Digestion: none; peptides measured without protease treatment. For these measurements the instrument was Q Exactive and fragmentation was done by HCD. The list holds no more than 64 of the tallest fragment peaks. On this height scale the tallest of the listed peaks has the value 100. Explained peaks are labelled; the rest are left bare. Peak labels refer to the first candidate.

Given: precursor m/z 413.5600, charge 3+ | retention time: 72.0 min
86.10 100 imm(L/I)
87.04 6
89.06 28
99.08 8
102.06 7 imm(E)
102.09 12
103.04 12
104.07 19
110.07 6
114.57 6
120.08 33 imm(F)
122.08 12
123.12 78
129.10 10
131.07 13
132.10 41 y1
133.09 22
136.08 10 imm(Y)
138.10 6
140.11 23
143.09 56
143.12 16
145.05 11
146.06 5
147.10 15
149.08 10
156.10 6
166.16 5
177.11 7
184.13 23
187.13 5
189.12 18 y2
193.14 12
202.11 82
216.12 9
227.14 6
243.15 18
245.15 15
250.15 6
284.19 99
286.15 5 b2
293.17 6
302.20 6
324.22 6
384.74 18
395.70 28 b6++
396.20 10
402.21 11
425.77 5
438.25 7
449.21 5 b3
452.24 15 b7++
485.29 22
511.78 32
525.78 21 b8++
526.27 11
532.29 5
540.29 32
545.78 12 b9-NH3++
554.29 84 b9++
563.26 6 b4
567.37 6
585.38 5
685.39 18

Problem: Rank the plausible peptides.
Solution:
1) REYNARLFGL (prob. 99%)

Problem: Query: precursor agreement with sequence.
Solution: Referenced to the computed m/z of 413.5595, the error is +1.1 ppm.

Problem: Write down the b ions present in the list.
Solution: b2, b3, b4, b6, b7, b8 and b9.

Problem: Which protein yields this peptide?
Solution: Nuclear factor NF-kappa-B p100 subunit (NFKB2, Q00653), residues 444 to 453.